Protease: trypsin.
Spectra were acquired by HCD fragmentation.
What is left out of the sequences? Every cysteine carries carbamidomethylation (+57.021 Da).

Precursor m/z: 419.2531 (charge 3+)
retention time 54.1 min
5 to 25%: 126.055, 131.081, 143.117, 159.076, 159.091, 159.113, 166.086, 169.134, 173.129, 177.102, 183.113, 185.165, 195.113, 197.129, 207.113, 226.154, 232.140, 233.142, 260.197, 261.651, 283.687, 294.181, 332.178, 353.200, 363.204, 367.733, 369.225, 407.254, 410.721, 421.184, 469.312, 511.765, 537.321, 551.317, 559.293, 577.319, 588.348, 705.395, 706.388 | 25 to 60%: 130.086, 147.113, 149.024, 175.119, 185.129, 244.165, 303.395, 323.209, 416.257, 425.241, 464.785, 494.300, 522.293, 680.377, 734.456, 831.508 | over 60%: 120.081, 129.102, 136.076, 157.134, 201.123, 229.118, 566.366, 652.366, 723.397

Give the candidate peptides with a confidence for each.
VEVPPPAPPKPK
How sure: 99%

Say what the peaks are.
- y1-H2O, 129.102
- y1-NH3, 130.086
- y1, 147.113
- a2, 201.123
- y2-H2O, 226.154
- b2, 229.118
- y2, 244.165
- y5^2+, 283.687
- int. VPP, 294.181
- int. PPK, 323.209
- int. PPPA, 363.204
- y7^2+, 367.733
- y8^2+, 416.257
- b4, 425.241
- y9^2+, 464.785
- y4, 469.312
- a5, 494.300
- b5, 522.293
- y5, 566.366
- int. PPAPPK, 588.348
- y7, 734.456
- y8, 831.508

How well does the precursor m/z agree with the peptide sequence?
Expected m/z 419.2518; deviation +3.1 ppm.